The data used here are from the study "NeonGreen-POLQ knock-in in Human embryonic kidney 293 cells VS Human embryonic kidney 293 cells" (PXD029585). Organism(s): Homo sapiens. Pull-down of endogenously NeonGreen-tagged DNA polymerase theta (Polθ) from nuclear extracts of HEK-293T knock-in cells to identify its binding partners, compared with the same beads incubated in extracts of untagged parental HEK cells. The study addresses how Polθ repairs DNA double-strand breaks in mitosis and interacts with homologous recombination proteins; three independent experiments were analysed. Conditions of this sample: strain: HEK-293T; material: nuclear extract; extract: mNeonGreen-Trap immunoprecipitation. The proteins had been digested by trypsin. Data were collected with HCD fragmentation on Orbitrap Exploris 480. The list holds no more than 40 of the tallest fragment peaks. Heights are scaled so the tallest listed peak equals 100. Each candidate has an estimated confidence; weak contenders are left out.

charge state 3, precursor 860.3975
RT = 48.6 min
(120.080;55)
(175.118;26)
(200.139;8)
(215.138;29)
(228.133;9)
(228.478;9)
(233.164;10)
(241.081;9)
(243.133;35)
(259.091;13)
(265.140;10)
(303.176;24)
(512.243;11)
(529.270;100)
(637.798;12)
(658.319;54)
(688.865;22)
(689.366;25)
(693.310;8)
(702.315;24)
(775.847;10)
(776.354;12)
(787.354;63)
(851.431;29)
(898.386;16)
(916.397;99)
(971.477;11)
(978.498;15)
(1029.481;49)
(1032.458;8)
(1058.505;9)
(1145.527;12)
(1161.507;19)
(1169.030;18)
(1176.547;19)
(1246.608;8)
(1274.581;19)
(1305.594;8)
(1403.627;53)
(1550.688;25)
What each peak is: 529.270 -> y4, 916.397 -> y7, 787.354 -> y6, 120.080 -> imm F, 658.319 -> y5, 1403.627 -> b13, 1029.481 -> y8, 243.133 -> b2, 215.138 -> a2, 175.118 -> y1, 1550.688 -> b14, 702.315 -> b13++, 303.176 -> y2, 1274.581 -> b12, 1176.547 -> y9, 1169.030 -> y20++, 898.386 -> y7-H2O, 259.091 -> int EE, 776.354 -> b14++ isotope, 1145.527 -> b11, 637.798 -> b12++, 512.243 -> y4-NH3, 971.477 -> b9, 775.847 -> b14++, 265.140 -> y4++, 1058.505 -> b10, 241.081 -> int EE-H2O, 693.310 -> b13-H2O++, 1305.594 -> y10
Possible peptides:
1. LESTARPSESSEEFLEEEPEQR (confidence 0.99)
Theoretical neutral mass: 2578.1671 Da; Mass error: +1.4 ppm; Protein: Soluble lamin-associated protein of 75 kDa (FAM169A, Q9Y6X4); Protein positions: 369-390; Protein's organism: Homo sapiens